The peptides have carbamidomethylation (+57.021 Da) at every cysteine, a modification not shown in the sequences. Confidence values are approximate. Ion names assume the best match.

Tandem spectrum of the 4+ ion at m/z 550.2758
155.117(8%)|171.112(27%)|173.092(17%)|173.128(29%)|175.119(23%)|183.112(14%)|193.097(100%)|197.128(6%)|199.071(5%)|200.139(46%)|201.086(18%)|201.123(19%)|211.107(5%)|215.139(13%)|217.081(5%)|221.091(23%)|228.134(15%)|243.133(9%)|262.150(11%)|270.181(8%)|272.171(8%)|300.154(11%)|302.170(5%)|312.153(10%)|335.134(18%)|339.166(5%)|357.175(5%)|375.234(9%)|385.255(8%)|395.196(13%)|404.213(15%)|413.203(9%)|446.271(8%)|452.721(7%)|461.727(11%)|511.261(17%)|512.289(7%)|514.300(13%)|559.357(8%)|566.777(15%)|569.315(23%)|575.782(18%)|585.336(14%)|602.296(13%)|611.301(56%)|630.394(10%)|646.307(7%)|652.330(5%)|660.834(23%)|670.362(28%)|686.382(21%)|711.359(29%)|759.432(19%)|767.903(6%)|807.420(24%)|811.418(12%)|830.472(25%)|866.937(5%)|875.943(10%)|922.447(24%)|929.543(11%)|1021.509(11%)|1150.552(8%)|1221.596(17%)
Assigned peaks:
175.12 → y1 +R
262.15 → y2 +S
375.23 → y3 +L
512.29 → y4 +H
569.32 → y5 +G
670.36 → y6 +T
807.42 → y7 +H
404.21 → y7++
922.45 → y8 +D
461.73 → y8++
1021.51 → y9 +V
511.26 → y9++
1150.55 → y10 +E
575.78 → y10++
1221.60 → y11 +A
611.30 → y11++
660.83 → y12++ +V
711.36 → y13++ +T
767.90 → y14++ +L
811.42 → y15++ +S
875.94 → y16++ +E
221.09 → b2 +GY
335.13 → b3 +N
452.72 → y8-H2O++
566.78 → y10-H2O++
602.30 → y11-H2O++
866.94 → y16-H2O++
193.10 → a2
171.11 → internal-VA
173.13 → internal-SL-CO
183.11 → internal-SL-H2O
197.13 → internal-LT-H2O
199.07 → internal-ES-H2O
200.14 → internal-NI-CO
201.09 → internal-AE
201.12 → internal-SL
215.14 → internal-LT
217.08 → internal-ES
228.13 → internal-NI
243.13 → internal-IE
300.15 → internal-VAE
302.17 → internal-SLT
339.17 → internal-NIE-H2O
357.18 → internal-NIE
Sequence: GYNIESLTVAEVDHTGHLSR [high, 99%]
PTMs: none
Mass error: -1.0 ppm
Matched intensity: 78%
Bonds covered: 18 of 19
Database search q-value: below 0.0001
Neutral mass: 2197.074 Da
Apparently also in the isolation window: ATSAAEMAEVTAEIPR, 3+, precursor 549.61. Ions: b2 173.09, y2 272.17, y3 385.26, y4 514.30, y5 585.34, y6 686.38

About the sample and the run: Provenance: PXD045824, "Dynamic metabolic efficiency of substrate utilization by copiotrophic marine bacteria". The study's record names Alteromonas macleodii and Ruegeria pomeroyi DSS-3. Experimental condition: strain: DSS-3; material: cells; medium: acetate. Peptides were generated by digestion with trypsin. MS/MS acquired on Orbitrap Fusion.